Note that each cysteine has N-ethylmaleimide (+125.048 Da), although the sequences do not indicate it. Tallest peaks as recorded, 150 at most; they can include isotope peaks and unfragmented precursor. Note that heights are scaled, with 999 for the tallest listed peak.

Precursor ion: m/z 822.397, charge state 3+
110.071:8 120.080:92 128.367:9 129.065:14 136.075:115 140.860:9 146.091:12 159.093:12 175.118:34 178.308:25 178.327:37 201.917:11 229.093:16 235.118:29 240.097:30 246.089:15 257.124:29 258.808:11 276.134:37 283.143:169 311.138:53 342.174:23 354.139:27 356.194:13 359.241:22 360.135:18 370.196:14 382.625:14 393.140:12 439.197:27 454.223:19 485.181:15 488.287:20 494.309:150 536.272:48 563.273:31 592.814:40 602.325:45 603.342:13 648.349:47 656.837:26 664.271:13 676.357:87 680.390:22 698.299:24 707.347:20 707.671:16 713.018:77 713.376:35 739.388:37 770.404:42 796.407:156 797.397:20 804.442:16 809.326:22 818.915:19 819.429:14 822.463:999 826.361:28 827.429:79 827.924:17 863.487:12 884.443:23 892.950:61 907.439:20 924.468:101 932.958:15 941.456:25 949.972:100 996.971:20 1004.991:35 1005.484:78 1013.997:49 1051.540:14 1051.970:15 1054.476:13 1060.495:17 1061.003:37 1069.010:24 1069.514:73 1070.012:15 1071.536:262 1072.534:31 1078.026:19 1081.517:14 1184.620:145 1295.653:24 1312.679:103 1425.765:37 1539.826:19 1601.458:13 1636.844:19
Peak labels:
mz,ion
110.071,imm. H
120.080,imm. F
136.075,imm. Y
175.118,y_1
229.093,internal-NN
246.089,internal-NM
257.124,internal-QQ
276.134,internal-FQ
283.143,a_2
311.138,b_2
356.194,internal-NLQ
359.241,y_3
360.135,internal-NMN
370.196,y_6++
439.197,b_3
454.223,y_8-NH3++
488.287,y_4
536.272,y_9++
592.814,y_10++
602.325,y_5
656.837,y_11++
664.271,b_5-NH3
713.376,y_12++
739.388,y_6
770.404,y_13++
796.407,y_7
818.915,y_14-NH3++
827.429,y_14++
827.924,y_14++ M+1
884.443,y_15-NH3++
892.950,y_15++
907.439,y_8-NH3
924.468,y_8
941.456,y_16-NH3++
949.972,y_16++
1004.991,y_17-H2O++
1005.484,y_17-NH3++
1013.997,y_17++
1069.514,y_18-NH3++
1070.012,y_18-NH3++ M+1
1071.536,y_9
1072.534,y_9 M+1
1078.026,y_18++
1184.620,y_10
1295.653,y_11-NH3
1312.679,y_11
1425.765,y_12
Call: YFQQNMNNLQIFQGHNEAIR
Reliability: 0.99
Also possible: nothing close
Elemental formula: C108H161N33O32S
Theoretical neutral mass: 2464.1706 Da
Share of listed intensity explained: 54%
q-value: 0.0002
Order not fixed by the main ion series: Y1-F2, A18-I19

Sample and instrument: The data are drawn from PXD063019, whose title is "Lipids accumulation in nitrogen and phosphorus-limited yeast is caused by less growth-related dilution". The study covers Yarrowia lipolytica and Rhodotorula toruloides. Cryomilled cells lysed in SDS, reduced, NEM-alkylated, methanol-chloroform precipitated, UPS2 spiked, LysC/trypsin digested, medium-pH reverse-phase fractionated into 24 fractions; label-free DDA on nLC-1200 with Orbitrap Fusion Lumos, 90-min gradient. Conditions of this sample: strain: IFO0880; material: cells; method: label-free data-dependent acquisition, Orbitrap Fusion Lumos. Proteins were digested with trypsin. Acquired with HCD fragmentation.